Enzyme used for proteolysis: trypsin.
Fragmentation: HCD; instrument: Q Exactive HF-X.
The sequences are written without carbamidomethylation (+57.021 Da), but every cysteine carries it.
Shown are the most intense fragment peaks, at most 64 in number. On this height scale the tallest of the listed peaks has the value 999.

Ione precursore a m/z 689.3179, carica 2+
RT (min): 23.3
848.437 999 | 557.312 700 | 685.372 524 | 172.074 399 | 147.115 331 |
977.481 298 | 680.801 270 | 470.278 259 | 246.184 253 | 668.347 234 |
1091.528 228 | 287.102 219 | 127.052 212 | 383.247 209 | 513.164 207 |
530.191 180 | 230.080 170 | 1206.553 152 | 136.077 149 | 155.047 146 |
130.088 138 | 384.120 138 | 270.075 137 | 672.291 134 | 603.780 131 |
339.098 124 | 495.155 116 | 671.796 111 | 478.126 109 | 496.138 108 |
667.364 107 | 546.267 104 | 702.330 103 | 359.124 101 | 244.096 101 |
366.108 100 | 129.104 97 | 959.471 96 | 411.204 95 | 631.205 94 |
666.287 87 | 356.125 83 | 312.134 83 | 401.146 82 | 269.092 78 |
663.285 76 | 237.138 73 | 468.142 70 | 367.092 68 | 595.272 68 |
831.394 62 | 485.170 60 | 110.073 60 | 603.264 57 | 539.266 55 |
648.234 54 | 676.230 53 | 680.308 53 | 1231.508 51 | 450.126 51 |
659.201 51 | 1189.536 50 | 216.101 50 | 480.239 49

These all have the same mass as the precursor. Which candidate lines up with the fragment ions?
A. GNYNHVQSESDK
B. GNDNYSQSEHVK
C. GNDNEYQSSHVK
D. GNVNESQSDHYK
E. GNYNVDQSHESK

(C)

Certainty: 99%
Peaks accounted for:
848.437,y7
557.312,y5
685.372,y6
172.074,b2
147.115,y1
977.481,y8
680.801,precursor-NH3++
470.278,y4
246.184,y2
668.347,y6-NH3
1091.528,y9
287.102,b3
383.247,y3
513.164,b5-NH3
530.191,b5
230.080,int. ND
1206.553,y10
136.077,Y immonium
155.047,b2-NH3
130.088,y1-NH3
384.120,b4-NH3
270.075,b3-NH3
603.780,y10++
667.364,y6-H2O
546.267,y9++
359.124,int. DNE
244.096,int. NE
129.104,y1-H2O
959.471,y8-H2O
411.204,int. SSHV
312.134,int. SSH
401.146,b4
269.092,b3-H2O
237.138,int. HV
595.272,y10-NH3++
110.073,H immonium
676.230,b6-NH3
680.308,precursor-H2O++
1231.508,b11
1189.536,y10-NH3
216.101,int. QS
480.239,y8-H2O++